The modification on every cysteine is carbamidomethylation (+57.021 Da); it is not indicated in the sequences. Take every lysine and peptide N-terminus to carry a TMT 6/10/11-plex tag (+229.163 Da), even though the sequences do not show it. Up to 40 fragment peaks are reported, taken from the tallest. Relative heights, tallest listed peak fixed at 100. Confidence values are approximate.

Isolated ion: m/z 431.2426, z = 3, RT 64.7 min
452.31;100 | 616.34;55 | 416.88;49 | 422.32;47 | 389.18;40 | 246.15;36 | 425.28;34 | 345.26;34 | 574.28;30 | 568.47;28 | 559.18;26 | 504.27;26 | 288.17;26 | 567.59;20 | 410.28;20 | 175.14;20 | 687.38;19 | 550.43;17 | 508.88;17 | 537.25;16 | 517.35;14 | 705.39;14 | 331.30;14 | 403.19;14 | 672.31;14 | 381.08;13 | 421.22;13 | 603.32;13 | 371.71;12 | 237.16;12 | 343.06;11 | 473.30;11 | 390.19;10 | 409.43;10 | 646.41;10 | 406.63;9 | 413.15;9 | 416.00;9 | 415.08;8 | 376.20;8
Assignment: SRSEVDLTR (confidence 0.99)
Mods: only the fixed ones; Theoretical neutral mass: 1290.7095 Da; Error: -2.7 ppm; Matched intensity: 43%; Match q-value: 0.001
Peak assignments: 175.14 y1 | 389.18 y3 | 504.27 y4 | 603.32 y5 | 410.28 y7²⁺ | 473.30 b2 | 237.16 b2²⁺ | 345.26 b4²⁺ | 452.31 b6²⁺ | 508.88 b7²⁺ | 559.18 b8²⁺ | 550.43 b8-H2O²⁺ | 425.28 precursor-H2O³⁺ | 390.19 y3+i

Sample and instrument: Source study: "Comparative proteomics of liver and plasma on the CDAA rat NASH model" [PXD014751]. The sample originates from Rattus norvegicus. The sample: strain: Han Wistar (RjHan:WI); time: 12 weeks on diet; diet: CDAA and CSAA animals mixed in one TMT plex. Proteolytic enzyme: trypsin. The measurements used Orbitrap Fusion Lumos as the mass spectrometer and CID for fragmentation. The fragment scans are low resolution (about ±0.5 m/z).